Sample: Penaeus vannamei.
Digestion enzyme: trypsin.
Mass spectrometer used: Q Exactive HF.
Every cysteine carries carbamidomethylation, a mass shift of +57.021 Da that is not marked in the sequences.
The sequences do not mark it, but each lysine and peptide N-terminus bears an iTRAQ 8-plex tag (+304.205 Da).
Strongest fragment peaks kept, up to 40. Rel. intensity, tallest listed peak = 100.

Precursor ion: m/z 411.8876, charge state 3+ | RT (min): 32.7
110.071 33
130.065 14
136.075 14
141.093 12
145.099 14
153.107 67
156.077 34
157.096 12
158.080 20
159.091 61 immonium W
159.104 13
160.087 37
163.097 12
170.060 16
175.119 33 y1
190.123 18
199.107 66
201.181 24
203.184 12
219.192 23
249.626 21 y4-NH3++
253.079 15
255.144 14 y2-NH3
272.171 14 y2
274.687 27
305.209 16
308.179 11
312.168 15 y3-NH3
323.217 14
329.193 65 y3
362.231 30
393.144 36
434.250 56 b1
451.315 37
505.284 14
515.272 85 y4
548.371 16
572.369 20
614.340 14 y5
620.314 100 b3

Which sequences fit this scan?
EADVWGPR 0.99

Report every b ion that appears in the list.
b1 and b3.